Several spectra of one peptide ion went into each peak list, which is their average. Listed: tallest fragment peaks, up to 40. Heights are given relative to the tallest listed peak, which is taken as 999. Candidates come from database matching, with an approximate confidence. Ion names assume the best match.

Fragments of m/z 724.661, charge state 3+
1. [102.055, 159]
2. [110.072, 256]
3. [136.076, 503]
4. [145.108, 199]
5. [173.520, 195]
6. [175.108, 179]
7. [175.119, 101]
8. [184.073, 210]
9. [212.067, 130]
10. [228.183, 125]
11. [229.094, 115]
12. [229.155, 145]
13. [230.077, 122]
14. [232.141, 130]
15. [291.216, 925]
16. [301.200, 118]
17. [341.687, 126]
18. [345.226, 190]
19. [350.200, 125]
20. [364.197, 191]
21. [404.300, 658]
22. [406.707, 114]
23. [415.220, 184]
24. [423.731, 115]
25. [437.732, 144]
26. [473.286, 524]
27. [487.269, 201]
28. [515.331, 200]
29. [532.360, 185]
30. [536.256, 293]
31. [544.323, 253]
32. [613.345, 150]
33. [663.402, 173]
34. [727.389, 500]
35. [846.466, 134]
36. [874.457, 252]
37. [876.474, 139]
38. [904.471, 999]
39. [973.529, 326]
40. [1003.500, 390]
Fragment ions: {"102.055": "imm(E)", "145.108": "intact tag", "232.141": "b(1)+", "291.216": "y(1)+", "345.226": "b(2)+", "404.300": "y(2)+", "473.286": "b(3)+", "487.269": "y(8)-H3PO4++", "515.331": "y(3)-NH3+", "532.360": "y(3)+", "536.256": "y(8)++", "544.323": "b(4)+", "613.345": "b(5)-H3PO4+", "663.402": "y(4)+", "727.389": "b(6)-H3PO4+", "874.457": "b(7)-H3PO4+", "876.474": "y(7)-H3PO4+", "973.529": "y(8)-H3PO4+", "1003.500": "b(8)-H3PO4+"}
Top hit: [iTRAQ4plex]-SIQAS[Phospho]NFEPSGS[Phospho]MQLK[iTRAQ4plex] (55%); alternatively [iTRAQ4plex]-SIQAS[Phospho]NFEPS[Phospho]GSMQLK[iTRAQ4plex] (40%)
The fragments leave the site open.

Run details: Sample: Plasmodium falciparum. The peptide ions were fragmented by HCD.